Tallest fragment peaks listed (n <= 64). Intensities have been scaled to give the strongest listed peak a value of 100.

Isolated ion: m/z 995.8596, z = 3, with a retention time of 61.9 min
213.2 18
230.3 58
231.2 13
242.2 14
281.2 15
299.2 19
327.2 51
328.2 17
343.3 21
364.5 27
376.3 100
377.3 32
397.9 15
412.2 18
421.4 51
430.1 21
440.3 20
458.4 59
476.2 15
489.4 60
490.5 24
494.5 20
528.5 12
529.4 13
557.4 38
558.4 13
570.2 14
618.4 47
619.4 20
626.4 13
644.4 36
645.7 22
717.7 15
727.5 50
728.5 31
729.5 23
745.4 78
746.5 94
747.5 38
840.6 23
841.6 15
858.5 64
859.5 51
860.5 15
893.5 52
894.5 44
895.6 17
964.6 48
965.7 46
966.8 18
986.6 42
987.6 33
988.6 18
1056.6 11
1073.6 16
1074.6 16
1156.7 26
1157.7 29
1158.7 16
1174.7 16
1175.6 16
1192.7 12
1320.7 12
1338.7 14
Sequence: [TMT6plex]-LDVSTLQSTYMNPDNLAFQEIK[TMT6plex]
Probability: 99%
Calculated mass: 2984.5571 Da; Share of listed intensity explained: 61%; Bond coverage: 15 of 21; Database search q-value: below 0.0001; Taxon: Mus musculus
Annotation: 376.3 y1, 746.5 y4, 745.4 b5, 858.5 b6, 489.4 y2, 458.4 b2, 893.5 y5, 727.5 b5-H2O, 964.6 y6, 618.4 y3, 986.6 b7, 557.4 b3, 747.5 y4 M+1, 644.4 b4, 987.6 b7 M+1, 377.3 y1 M+1, 728.5 b5-H2O M+1, 1157.7 b9-NH3, 1156.7 b9-H2O, 490.5 y2 M+1, 840.6 b6-H2O or b13²⁺, 343.3 b1, 440.3 b2-H2O, 619.4 y3 M+1, 1158.7 b9-NH3 M+1, 1174.7 b9, 1073.6 b8, 558.4 b3 M+1, 529.4 a3, 626.4 b4-H2O, 1320.7 b10-NH3, 1056.6 b8-NH3

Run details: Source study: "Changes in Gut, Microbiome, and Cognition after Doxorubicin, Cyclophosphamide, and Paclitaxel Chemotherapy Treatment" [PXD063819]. Species: Mus musculus. Protein reduced, alkylated, chloroform/methanol extracted, trypsin digested, TMT 10-plex labelled and pooled; high-pH reversed-phase fractionation into 18 super-fractions; nanoLC C18 on Orbitrap Eclipse with SPS-MS3 reporter quantification. Enzyme used for proteolysis: trypsin. The instrument was Orbitrap Eclipse. The fragment scans are low resolution (about ±0.5 m/z).